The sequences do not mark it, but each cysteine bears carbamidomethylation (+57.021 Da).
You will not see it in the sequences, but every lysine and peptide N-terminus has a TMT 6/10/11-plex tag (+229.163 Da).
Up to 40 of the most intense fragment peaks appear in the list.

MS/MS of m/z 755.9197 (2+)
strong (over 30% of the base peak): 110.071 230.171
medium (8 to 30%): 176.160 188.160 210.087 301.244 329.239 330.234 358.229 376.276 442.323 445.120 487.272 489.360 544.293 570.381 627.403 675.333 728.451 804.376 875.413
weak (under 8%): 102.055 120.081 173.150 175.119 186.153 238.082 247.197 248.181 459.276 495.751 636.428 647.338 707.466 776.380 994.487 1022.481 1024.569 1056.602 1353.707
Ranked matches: {"QEGMEAFLK": "very strong, 99%"}
Chemical formula: C62[13C]8H113N13[15N]2O19S | Precursor error: -1.2 ppm | Intensity explained: 56% | Bond coverage: 8 of 8 | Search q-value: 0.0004 | Source protein: Carboxypeptidase M (CPM, P14384) | Organism: Homo sapiens | Precursor neutral mass: 1509.825 Da
Annotation:
230.171  tag ion
804.376  b(5)
376.276  y(1)
358.229  b(1)
875.413  b(6)
330.234  a(1)
487.272  b(2)
544.293  b(3)
675.333  b(4)
489.360  y(2)
636.428  y(3)
776.380  a(5)
120.081  imm(F)
647.338  a(4)
1022.481  b(7)
707.466  y(4)
459.276  a(2)
994.487  a(7)
102.055  imm(E)
1024.569  y(7)

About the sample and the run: Organism(s): Homo sapiens. Sample details: material: seminal plasma. For digestion, trypsin was used. Data were collected with HCD fragmentation on LTQ Orbitrap Velos.